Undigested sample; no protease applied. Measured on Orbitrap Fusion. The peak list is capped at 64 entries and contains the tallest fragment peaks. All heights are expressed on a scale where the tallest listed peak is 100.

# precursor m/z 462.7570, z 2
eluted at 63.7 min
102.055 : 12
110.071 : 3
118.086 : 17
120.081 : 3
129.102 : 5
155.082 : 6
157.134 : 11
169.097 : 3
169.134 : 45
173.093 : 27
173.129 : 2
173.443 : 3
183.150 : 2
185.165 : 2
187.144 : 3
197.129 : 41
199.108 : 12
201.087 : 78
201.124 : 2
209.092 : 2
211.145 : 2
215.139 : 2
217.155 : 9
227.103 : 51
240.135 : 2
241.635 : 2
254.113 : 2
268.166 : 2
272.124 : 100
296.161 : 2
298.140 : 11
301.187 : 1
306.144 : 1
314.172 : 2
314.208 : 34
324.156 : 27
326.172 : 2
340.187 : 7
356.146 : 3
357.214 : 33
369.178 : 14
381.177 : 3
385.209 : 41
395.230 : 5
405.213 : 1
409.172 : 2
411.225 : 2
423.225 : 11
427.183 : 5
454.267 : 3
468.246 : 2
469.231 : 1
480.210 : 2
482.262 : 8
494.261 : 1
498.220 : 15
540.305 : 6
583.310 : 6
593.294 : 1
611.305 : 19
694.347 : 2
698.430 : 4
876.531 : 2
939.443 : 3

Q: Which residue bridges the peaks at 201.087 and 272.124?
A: Measured gap 71.037 versus residue mass 71.037: a match to alanine (A).

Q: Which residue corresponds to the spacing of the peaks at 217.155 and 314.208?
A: The peaks are 97.053 apart, matching proline (P) with residue mass 97.053.

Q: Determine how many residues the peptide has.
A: A total of 9 residues.

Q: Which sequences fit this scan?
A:
- AEAIPEPVV, 0.99

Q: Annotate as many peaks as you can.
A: 118.086 is y1, 217.155 is y2, 314.208 is y3, 540.305 is y5, 201.087 is b2, 272.124 is b3, 385.209 is b4, 482.262 is b5, 611.305 is b6, 254.113 is b3-H2O, 593.294 is b6-H2O, 173.093 is a2, 357.214 is a4, 454.267 is a5, 583.310 is a6, 169.134 is internal PV-CO, 183.150 is internal IP-CO, 197.129 is internal PV, 199.108 is internal PE-CO, 209.092 is internal PE-H2O, 211.145 is internal IP, 227.103 is internal PE, 296.161 is internal EAI-H2O, 306.144 is internal PEP-H2O, 314.172 is internal EAI, 324.156 is internal PEP, 326.172 is internal EPV, 340.187 is internal IPE, 411.225 is internal EAIP, 423.225 is internal PEPV, 102.055 is immonium E

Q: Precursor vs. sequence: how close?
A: A theoretical m/z of 462.7555 puts the error at +3.3 ppm.

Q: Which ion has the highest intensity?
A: The ion observed at m/z 272.124 is b3. It represents the first 3 residues (AEA), charge 1+.

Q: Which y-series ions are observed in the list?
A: y1, y2, y3 and y5.

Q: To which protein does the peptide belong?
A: E3 ubiquitin-protein ligase Jade-2 (JADE2, Q9NQC1), residues 95 to 103.